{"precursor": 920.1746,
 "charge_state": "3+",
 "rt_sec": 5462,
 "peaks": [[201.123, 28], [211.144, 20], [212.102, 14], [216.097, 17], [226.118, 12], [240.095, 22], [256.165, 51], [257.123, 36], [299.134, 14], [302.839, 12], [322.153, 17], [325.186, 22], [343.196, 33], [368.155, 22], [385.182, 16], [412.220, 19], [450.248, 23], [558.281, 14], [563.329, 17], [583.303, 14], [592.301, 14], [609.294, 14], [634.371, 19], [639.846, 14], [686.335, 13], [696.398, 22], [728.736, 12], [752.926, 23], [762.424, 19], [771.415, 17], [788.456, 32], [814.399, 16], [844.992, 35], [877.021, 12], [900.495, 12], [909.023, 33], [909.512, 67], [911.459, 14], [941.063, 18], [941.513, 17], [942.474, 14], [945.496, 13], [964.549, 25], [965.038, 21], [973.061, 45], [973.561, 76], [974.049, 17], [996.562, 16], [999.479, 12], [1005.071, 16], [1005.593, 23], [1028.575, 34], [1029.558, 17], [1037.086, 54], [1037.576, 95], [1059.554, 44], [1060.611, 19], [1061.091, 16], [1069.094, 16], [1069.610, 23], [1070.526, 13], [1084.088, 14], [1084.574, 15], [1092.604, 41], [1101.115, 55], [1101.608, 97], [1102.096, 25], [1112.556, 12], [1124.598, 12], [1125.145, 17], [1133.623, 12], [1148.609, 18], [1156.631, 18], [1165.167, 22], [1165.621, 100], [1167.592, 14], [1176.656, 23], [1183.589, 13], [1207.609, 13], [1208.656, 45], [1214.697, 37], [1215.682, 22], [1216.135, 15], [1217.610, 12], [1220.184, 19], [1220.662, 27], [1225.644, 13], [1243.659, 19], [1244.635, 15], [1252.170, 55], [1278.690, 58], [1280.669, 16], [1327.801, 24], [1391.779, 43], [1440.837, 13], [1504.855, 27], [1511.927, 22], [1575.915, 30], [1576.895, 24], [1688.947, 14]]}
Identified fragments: 201.12 -> internal-LS, 216.10 -> internal-SQ, 256.17 -> b3, 257.12 -> internal-QQ, 322.15 -> y2, 325.19 -> b4-H2O, 343.20 -> b4, 385.18 -> internal-QQQ, 412.22 -> b5-H2O, 450.25 -> y3, 558.28 -> b6, 563.33 -> y4, 583.30 -> y9++, 634.37 -> y5, 639.85 -> y10++, 686.34 -> b7, 696.40 -> y11++, 752.93 -> y12++, 762.42 -> y6, 788.46 -> y13++, 814.40 -> b8, 844.99 -> y14++, 877.02 -> y15-CH4SO++, 909.02 -> y15++, 909.51 -> y7, 942.47 -> b9, 964.55 -> y16-NH3++, 973.06 -> y16++, 973.56 -> y8-CH4SO, 1028.58 -> y17-NH3++, 1037.09 -> y17++, 1037.58 -> y8, 1070.53 -> b10, 1092.60 -> y18-NH3++, 1101.12 -> y18++, 1101.61 -> y9-CH4SO, 1148.61 -> y9-NH3, 1156.63 -> y19-NH3++, 1165.17 -> y19++, 1165.62 -> y9, 1176.66 -> y20-CH4SO++, 1183.59 -> b11, 1208.66 -> y20++, 1214.70 -> y10-CH4SO, 1243.66 -> y21-NH3++, 1252.17 -> y21++, 1278.69 -> y10, 1391.78 -> y11, 1504.86 -> y12, 1575.92 -> y13, 1576.90 -> b15-NH3
Leading candidate: AALSSQQQQQLALLLQQFQALKM[Oxidation]R
Estimated confidence: confident
Lower-ranked matches: -
Mods: oxidation on M23; Chemical formula: C120H204N36O36S; Theoretical neutral mass: 2757.4960 Da; Matched intensity: 67%; Protein: GRB10-interacting GYF protein 2 (Gigyf2, Q6Y7W8); Protein positions: 647-670; Measured neutral mass: 2757.502 Da; Order not shown by the fragments: A1-L3, M23-R24

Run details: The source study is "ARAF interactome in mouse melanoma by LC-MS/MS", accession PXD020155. Sample origin: Mus musculus. Sample conditions: strain: NRAS-mutated mouse melanoma cells; material: cultured melanoma cells; medium: HAM F-12 with 10% fetal bovine serum; extract: anti-ARAF immunoprecipitation, on-bead tryptic digest. enzyme=trypsin. Setup: Q Exactive HF-X, HCD.